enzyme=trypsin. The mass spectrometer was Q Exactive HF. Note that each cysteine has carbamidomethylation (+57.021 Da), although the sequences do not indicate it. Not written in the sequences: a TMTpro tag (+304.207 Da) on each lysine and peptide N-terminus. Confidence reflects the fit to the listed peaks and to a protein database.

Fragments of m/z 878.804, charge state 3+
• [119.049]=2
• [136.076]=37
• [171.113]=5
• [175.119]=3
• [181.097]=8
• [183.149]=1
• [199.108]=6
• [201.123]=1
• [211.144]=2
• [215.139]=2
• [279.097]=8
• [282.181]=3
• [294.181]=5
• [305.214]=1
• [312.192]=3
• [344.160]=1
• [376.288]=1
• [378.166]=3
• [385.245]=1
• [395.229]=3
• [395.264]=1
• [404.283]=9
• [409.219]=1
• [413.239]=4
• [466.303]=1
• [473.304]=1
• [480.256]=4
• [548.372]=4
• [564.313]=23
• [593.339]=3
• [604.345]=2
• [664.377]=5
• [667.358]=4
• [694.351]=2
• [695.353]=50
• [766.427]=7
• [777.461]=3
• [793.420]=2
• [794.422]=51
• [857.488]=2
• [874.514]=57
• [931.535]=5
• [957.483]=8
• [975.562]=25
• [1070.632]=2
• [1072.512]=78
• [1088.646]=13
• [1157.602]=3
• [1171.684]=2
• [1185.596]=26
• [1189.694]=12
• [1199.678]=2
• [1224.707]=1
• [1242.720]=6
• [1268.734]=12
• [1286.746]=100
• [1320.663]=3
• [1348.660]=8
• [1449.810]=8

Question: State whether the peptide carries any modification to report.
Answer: No, nothing to report.

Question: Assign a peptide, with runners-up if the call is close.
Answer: VCMVYDLYPTLTPLAIAYAR
Conf.: 99%

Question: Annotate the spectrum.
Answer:
* 175.119 = y1
* 409.219 = y3
* 480.256 = y4
* 593.339 = y5
* 664.377 = y6
* 777.461 = y7
* 874.514 = y8
* 975.562 = y9
* 1088.646 = y10
* 1189.694 = y11
* 1286.746 = y12
* 1449.810 = y13
* 404.283 = b1
* 564.313 = b2
* 695.353 = b3
* 794.422 = b4
* 957.483 = b5
* 1072.512 = b6
* 1185.596 = b7
* 1348.660 = b8
* 857.488 = y8-NH3
* 1070.632 = y10-H2O
* 1171.684 = y11-H2O
* 1268.734 = y12-H2O
* 376.288 = a1
* 667.358 = a3
* 766.427 = a4
* 1157.602 = a7
* 1320.663 = a8
* 171.113 = PT-CO internal
* 181.097 = PT-H2O internal
* 183.149 = PL-CO internal
* 199.108 = PT internal
* 211.144 = PL internal
* 215.139 = TL internal
* 279.097 = YD internal
* 282.181 = PLA internal
* 294.181 = PTL-H2O internal
* 312.192 = PTL internal
* 378.166 = VYD internal
* 395.264 = PLAI internal
* 413.239 = PTLT internal
* 466.303 = PLAIA internal
* 136.076 = Y immonium
* 305.214 = whole tag

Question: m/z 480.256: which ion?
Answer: m/z 480.256 is labelled y4, which refers to the last 4 residues (AYAR), charge 1+.

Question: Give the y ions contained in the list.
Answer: y1, y3, y4, y5, y6, y7, y8, y9, y10, y11, y12 and y13.

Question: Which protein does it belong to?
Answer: Bifunctional purine biosynthesis protein ATIC (Atic, O35567), residues 286 to 305.